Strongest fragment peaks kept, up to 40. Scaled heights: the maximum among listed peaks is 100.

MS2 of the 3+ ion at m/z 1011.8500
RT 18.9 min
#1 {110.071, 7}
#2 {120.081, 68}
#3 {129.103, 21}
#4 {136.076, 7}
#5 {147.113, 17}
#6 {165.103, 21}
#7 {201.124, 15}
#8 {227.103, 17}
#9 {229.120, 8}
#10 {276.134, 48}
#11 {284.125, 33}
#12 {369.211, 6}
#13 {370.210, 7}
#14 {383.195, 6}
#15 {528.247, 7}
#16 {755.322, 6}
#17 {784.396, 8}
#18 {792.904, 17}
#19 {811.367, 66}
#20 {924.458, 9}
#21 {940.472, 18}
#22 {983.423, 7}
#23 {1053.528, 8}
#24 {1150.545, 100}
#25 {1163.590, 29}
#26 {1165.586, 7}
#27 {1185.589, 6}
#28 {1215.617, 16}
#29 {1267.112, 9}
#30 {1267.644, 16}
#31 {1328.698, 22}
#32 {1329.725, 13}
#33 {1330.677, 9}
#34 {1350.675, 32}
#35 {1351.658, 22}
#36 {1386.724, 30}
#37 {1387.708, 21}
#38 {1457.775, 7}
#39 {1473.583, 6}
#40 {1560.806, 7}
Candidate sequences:
1. FQVDNNN[+0.9840]RLLLQQVSLPELPGEYSMK: 0.35
2. FQVDN[+0.9840]NNRLLLQQVSLPELPGEYSMK: 0.30
3. FQVDNN[+0.9840]NRLLLQQVSLPELPGEYSMK: 0.25
Same sequence; the site is what is uncertain.
Protein match: Alpha-2-macroglobulin (A2M, P01023) | Position in protein: 1290-1315 | Protein's organism: Homo sapiens | Precursor neutral mass: 3032.528 Da
What each peak is, assuming the first: imm. F (120.081) | y1-H2O (129.103) | imm. Y (136.076) | y1 (147.113) | int SL (201.124) | int PE (227.103) | b2 (276.134) | int PGE (284.125) | int LQQ (370.210) | y4 (528.247) | b13-NH3^2 (784.396) | b13^2 (792.904) | y7 (811.367) | y8 (924.458) | y10 (1150.545) | b10 (1215.617) | b11 (1328.698) | y12 (1350.675)

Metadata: The sample under study is from Homo sapiens. The sample was digested using trypsin. Peptides were fragmented with HCD.